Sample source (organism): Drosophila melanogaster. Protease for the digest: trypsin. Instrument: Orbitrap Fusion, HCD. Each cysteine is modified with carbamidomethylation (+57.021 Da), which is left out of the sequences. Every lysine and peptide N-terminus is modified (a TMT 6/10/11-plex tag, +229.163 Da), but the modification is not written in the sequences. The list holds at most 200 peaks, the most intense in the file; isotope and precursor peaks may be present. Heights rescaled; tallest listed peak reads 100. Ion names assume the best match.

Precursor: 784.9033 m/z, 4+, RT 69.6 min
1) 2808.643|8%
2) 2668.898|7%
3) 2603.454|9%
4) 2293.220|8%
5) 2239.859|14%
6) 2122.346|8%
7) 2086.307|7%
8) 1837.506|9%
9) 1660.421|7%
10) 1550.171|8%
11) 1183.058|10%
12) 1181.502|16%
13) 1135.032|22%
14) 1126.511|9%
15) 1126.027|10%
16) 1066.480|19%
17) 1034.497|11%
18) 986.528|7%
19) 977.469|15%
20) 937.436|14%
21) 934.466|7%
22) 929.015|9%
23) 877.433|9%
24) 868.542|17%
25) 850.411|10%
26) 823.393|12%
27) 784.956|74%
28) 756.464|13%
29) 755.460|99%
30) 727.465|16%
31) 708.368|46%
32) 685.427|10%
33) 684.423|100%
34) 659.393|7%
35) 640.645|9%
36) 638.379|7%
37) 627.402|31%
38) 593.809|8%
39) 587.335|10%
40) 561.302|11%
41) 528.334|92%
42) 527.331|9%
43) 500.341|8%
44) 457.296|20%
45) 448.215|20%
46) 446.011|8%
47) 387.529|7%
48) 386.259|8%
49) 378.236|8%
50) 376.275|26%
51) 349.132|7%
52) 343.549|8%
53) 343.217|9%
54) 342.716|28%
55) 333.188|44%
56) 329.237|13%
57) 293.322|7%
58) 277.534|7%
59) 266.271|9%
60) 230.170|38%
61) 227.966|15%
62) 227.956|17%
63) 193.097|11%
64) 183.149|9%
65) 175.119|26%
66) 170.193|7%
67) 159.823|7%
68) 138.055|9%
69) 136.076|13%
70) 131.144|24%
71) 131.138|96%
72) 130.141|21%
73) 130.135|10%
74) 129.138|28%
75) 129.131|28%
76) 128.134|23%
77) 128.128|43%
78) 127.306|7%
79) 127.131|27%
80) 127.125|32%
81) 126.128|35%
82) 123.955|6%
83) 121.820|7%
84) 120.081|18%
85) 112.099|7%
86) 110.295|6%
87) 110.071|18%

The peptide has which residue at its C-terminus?
R = arginine.

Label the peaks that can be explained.
imm F 120.081, reporter 126.128, reporter 127.125, reporter 127.131, reporter 128.128, reporter 128.134, reporter 129.131, reporter 129.138, reporter 130.135, reporter 130.141, reporter 131.138, reporter 131.144, y1 175.119, whole tag 230.170, b1 329.237, y3 333.188, b2 386.259, y4 448.215, b3 457.296, a4 500.341, b4 528.334, y5 561.302, int(NKD) 587.335, b5 627.402, b6 684.423, b6+i 685.427, y6 708.368, a7 727.465, b7 755.460, b7+i 756.464, y7 823.393, b8 868.542, b15²⁺ 929.015, y8 937.436, y15²⁺ 977.469, y16²⁺ 1034.497, y9 1066.480, y18-H2O²⁺ 1126.027, y18-NH3²⁺ 1126.511, y18²⁺ 1135.032, y10 1181.502, y19-NH3²⁺ 1183.058

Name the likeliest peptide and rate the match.
VGAAVGALSNNSNKDVDENDFIDASR
Estimated probability: 99%

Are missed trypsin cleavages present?
Missed sites: 1, after K14.

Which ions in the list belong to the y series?
y1, y3, y4, y5, y6, y7, y8, y9, y10, y15, y16 and y18.